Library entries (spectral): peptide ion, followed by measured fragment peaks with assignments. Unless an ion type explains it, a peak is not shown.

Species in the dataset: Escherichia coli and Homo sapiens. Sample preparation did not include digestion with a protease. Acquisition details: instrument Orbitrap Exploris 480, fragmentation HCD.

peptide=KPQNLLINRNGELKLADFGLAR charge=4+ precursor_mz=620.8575
120.081 84 imm(F)
157.134 31 int(LA-CO)
175.120 16 y1
185.129 14 int(LA)
200.140 17 int(NL-CO)
226.120 16 b4-NH3 2+
226.156 14 b2
228.135 26 int(NL)
300.156 17 int(GEL)
416.262 37 y4
563.332 69 y5
578.016 18 b15 3+
588.836 14 y21 4+
589.083 18 y21 4+ M+1
616.356 16 precursor-H2O 4+
616.605 35 precursor-NH3 4+
616.851 32 y11 2+
678.359 74 y6
680.380 12 b12-H2O 2+
680.878 12 b12-NH3 2+
689.386 54 b12 2+
702.389 14 y13 2+
737.416 19 b13-NH3 2+
745.928 61 b13 2+
749.396 100 y7
752.428 17 y20 3+
784.778 36 y21 3+
801.462 14 b14-NH3 2+
809.975 42 b14 2+
862.481 53 y8
1064.114 11 y19 2+
Estimated probability: 99%

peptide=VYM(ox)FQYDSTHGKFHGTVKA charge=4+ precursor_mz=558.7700
110.071 27 imm(H)
120.081 44 imm(F)
136.076 100 imm(Y)
186.124 9 int(GK)
201.124 9 y2-NH3
218.150 18 y2
235.145 52 a2
263.139 15 b2
276.135 11 int(FQ)
311.106 13 int(YM(ox))
410.173 6 b3
423.168 7 int(M(ox)FQ)
475.285 11 y5
541.302 14 y10 2+
635.337 13 y12 2+
657.307 7 y17 3+
692.853 10 y13 2+
693.359 12 y13 2+ M+1
759.419 6 y7
765.378 6 y14-H2O 2+
774.385 36 y14 2+
829.403 6 y15-H2O 2+
829.903 16 y15-NH3 2+
838.416 13 y15 2+
911.952 17 y16 2+
944.535 10 y9
Estimated probability: 99%

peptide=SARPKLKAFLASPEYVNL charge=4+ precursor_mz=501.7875
120.081 56 imm(F)
132.102 27 y1
136.076 100 imm(Y)
229.118 13 y2-NH3
246.147 9 y2
254.150 14 int(LAS-H2O)
272.160 74 int(LAS)
315.178 8 b3
390.166 11 int(PEY)
556.853 10 b10 2+
592.370 20 b11 2+
626.877 15 b12-H2O 2+
635.885 46 b12 2+
739.922 10 b14-H2O 2+
740.414 11 b14-NH3 2+
748.933 61 b14 2+
830.464 19 b15 2+
Estimated probability: 99%

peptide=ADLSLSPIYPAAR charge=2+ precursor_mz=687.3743
136.076 31 imm(Y)
141.103 16 int(PA-CO)
159.077 5 a2
169.098 13 int(PA)
173.129 15 int(LS-CO)
175.120 8 y1
183.114 6 int(LS-H2O)
183.149 11 int(PI-CO)
185.092 5 int(SP)
187.072 9 b2
201.124 20 int(LS)
211.144 5 int(PI)
240.134 5 int(PAA)
300.156 10 b3
369.177 25 b4-H2O
387.188 12 b4
397.220 7 y4-NH3
414.247 17 y4
482.262 5 b5-H2O
577.311 11 y5
690.398 5 y6
787.448 100 y7
874.480 75 y8
987.564 19 y9
1074.597 17 y10
Estimated probability: 99%